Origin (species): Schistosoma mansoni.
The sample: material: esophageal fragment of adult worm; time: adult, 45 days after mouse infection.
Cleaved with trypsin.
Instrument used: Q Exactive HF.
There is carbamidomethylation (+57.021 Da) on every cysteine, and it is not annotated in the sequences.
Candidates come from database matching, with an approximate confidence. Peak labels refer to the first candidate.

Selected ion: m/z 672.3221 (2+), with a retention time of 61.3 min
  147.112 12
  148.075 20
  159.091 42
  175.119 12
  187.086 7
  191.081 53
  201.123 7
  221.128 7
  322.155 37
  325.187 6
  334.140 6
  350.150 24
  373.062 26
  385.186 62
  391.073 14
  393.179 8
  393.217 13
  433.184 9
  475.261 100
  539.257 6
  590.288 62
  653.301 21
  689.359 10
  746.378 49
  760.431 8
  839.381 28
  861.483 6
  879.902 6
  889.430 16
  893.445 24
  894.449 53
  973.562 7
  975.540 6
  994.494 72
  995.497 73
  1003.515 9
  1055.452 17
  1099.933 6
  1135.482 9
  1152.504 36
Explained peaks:
y1 +R 175.119
y5 475.261
y6 +N(deam) 590.288
y7 +V 689.359
y8 +G 746.378
y9 +F 893.445
y10 +T 994.494
b2 +YW 350.150
b3-H2O 433.184
b11-NH3 1152.504
a2 322.155
imm W 159.091
y10 M+1 995.497
Candidate peptides: {"YWTFGVN(deam)GVSGR": "99%"}
Molecular formula: C62H86N16O18
Calculated mass: 1342.6306 Da
Backbone bonds with an ion: 7 of 11
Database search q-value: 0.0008
From protein: T-complex protein 1 subunit gamma (A0A3Q0KEY1)
Location: 482-493
Taxon: Schistosoma mansoni
Measured neutral mass: 1342.630 Da
Order not shown by the fragments: Y1-W2, G8-G11